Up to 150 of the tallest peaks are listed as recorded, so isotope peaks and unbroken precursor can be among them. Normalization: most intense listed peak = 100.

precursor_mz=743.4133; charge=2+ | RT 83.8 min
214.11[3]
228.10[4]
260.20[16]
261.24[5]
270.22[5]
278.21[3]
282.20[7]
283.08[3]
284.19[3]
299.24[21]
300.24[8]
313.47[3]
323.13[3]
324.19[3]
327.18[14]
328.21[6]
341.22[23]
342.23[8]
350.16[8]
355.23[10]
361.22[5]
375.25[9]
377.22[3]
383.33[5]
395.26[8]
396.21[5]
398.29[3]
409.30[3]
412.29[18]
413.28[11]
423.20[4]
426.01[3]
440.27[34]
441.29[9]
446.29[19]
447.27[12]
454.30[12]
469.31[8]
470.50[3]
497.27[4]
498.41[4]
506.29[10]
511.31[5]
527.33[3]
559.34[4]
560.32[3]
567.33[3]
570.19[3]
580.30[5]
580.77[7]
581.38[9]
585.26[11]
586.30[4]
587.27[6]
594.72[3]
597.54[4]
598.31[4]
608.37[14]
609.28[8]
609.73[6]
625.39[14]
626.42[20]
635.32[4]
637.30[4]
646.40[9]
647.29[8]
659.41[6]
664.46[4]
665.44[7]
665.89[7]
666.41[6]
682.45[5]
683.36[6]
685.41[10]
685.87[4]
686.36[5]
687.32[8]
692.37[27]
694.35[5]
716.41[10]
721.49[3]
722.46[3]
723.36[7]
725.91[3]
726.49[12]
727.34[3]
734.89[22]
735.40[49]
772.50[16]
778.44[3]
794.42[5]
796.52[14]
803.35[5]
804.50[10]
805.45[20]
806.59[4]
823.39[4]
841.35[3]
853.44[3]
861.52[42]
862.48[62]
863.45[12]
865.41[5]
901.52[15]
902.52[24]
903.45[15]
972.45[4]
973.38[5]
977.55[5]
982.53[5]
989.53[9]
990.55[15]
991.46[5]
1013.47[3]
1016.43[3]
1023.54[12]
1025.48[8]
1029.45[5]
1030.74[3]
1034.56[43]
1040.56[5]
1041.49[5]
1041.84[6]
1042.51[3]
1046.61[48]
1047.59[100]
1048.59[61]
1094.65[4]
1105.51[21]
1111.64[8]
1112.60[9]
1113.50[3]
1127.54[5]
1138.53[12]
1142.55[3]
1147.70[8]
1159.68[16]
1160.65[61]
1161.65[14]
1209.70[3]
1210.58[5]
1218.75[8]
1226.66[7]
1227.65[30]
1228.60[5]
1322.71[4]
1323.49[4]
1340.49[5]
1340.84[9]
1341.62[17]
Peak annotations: b3 = 214.11 | y2 = 260.20 | a4 = 299.24 | b4 = 327.18 | y3 = 375.25 | a5 = 412.29 | b5 = 440.27 | b5 M+1 = 441.29 | y4 = 446.29 | a6 = 469.31 | b6 = 497.27 | y5 = 559.34 | b7-NH3 = 608.37 | b7 = 625.39 | y6 = 646.40 | b8-H2O = 664.46 | b8 = 682.45 | b9-H2O = 721.49 | y8 = 804.50 | y9 = 861.52 | y10 = 989.53 | b12-NH3 = 1023.54 | b12 = 1040.56 | y11 = 1046.61 | b13-NH3 = 1094.65 | b13 = 1111.64 | y12 = 1159.68 | b14-NH3 = 1209.70 | b14 = 1226.66 | b15-NH3 = 1322.71
Sequences that fit:
1. VGGILGQGGTSIADIK: 99%
Modifications: none | Molecular formula: C64H112N18O22 | Precursor mass error: -5.3 ppm | Intensity explained: 24% | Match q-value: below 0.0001 | Residues whose order the peaks leave open: V1-G3, G9-T10, I15-K16

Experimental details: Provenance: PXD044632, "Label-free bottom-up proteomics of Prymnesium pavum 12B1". In terms of species, the sample is from Prymnesium parvum. Conditions of this sample: strain: 12B1; material: lyophilized cell pellet; extract: tryptic peptides (urea/SDS lysate). The digestion used trypsin. Spectra were acquired by CID fragmentation; the instrument was Orbitrap Fusion. Low-resolution MS/MS; allow 0.5 m/z on fragment masses.